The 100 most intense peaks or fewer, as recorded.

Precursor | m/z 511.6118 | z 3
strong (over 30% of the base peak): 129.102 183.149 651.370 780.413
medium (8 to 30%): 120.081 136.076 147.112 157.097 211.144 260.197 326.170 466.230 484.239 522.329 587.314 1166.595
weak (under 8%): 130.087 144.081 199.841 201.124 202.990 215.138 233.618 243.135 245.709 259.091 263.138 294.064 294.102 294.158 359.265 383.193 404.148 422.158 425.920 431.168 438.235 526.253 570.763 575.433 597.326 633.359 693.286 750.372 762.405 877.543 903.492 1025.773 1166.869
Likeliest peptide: GVPLDGTLEEYVLK (prob. 99%)
Modifications: none
Molecular formula: C70H113N15O23
Monoisotopic mass: 1531.8134 Da
Precursor error: +0.1 ppm
Share of listed intensity explained: 76%
Backbone bonds with an ion: 8 of 13
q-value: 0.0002
Neutral mass: 1531.814 Da
Residues whose order the peaks leave open: G1-V2, P3-L4, D5-L8
Identified fragments: a2 at 129.102 | y1-NH3 at 130.087 | Y immonium at 136.076 | y1 at 147.112 | b2 at 157.097 | internal PL-CO at 183.149 | internal PL at 211.144 | internal TL at 215.138 | internal LE at 243.135 | internal EE at 259.091 | y2 at 260.197 | internal YV at 263.138 | internal PLD at 326.170 | y3 at 359.265 | internal PLDG at 383.193 | internal EEY-H2O at 404.148 | internal EEY at 422.158 | internal PLDGT at 484.239 | y4 at 522.329 | internal PLDGTL at 597.326 | y5-H2O at 633.359 | y5 at 651.370 | y6-H2O at 762.405 | y6 at 780.413 | y10 at 1166.595

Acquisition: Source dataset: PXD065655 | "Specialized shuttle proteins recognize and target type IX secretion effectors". Taxon: Flavobacterium johnsoniae. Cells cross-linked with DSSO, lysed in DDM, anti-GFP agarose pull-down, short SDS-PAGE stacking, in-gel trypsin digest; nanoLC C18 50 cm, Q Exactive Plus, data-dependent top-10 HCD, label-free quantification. Sample details: strain: CJ1827 (streptomycin-resistant derivative of ATCC 17061); material: cell lysate; medium: Casitone Yeast Extract (CYE); extract: anti-GFP co-immunoprecipitation after DSSO cross-linking. The digesting enzyme was trypsin. What were the spectra measured on? Q Exactive Plus. These are deconvoluted peaks, so an ion of higher charge, the precursor included, can appear at its 1+ m/z.